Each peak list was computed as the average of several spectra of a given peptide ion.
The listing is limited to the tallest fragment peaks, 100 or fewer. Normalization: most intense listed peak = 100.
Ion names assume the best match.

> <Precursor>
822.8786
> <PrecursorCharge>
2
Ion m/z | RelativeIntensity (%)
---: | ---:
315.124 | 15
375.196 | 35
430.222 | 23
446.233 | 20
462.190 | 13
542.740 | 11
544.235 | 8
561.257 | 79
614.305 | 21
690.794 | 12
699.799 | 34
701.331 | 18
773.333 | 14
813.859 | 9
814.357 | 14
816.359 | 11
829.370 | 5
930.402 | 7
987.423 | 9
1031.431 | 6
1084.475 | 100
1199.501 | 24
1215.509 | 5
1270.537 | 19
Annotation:
- 430.222: y4
- 614.305: y6 +PS
- 701.331: y7 +S
- 816.359: y8 +D
- 930.402: y9 +N
- 987.423: y10 +G
- 1084.475: y11 +P
- 542.740: y11++
- 1199.501: y12 +D
- 1270.537: y13 +A
- 699.799: y14++ +Q
- 773.333: y15++ +F
- 375.196: b3 +VFQ
- 446.233: b4 +A
- 561.257: b5 +D
- 829.370: b8 +PGN
- 1031.431: b10 +DS
- 1215.509: b12 +PS
- 690.794: y14-H2O++
- 544.235: b5-NH3
- 813.859: precursor-H2O++
- 814.357: precursor-NH3++
- 315.124: int. QAD
- 462.190: int. FQAD
Candidate: VFQADPGNDSPSPGEK (very strong)
Theoretical neutral mass: 1643.7427 Da
Matched intensity: 100%
Stretches of unproven order: P11-S12, P13-K16

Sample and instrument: Species sampled: Zea mays. MS/MS fragmentation: CID.